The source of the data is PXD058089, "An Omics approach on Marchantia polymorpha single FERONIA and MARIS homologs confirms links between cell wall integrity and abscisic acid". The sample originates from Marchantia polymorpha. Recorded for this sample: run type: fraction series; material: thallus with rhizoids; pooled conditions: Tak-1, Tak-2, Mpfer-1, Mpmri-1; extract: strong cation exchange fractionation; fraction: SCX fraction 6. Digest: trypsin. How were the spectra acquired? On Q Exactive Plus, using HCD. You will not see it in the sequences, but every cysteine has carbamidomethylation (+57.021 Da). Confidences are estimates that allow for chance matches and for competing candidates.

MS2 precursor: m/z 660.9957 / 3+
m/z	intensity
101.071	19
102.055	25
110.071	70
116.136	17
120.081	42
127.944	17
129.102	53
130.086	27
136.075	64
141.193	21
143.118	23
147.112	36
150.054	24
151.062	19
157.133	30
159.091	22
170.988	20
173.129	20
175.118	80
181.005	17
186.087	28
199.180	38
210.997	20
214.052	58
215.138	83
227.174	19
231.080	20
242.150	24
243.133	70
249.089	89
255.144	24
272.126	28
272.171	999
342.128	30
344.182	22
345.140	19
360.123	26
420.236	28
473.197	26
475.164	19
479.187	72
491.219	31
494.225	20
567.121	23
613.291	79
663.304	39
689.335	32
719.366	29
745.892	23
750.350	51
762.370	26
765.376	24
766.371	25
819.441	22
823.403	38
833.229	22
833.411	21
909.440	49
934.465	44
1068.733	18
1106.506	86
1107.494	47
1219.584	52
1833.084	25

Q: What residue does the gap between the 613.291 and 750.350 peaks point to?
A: The interval measures 137.059 and matches histidine (H), residue mass 137.059.

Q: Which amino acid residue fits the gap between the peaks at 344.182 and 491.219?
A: Measured gap 147.037 versus residue mass 147.035: a match to methionine (M) with oxidation.

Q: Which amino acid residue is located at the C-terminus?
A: Arginine, R.

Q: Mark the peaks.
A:
| m/z | ion |
|---|---|
| 175.118 | y1 +R |
| 272.171 | y2 +P |
| 613.291 | y5 +PED |
| 750.350 | y6 +H |
| 934.465 | y8 +AI |
| 689.335 | y13++ |
| 745.892 | y14++ +L |
| 243.133 | b2 +IE |
| 344.182 | b3 +T |
| 491.219 | b4 +M(+15.99) |
| 255.144 | y2-NH3 |
| 215.138 | a2 |
| 231.080 | TM(+15.99)-H2O internal |
| 242.150 | AVA internal |
| 249.089 | TM(+15.99) internal |
| 342.128 | PED internal |
| 345.140 | GDTA internal |
| 479.187 | HPED internal |
| 102.055 | imm E |
| 110.071 | imm H |

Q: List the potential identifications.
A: IETM(+15.99)LGDTAVAIHPEDPR
Assignment confidence: secure, 99%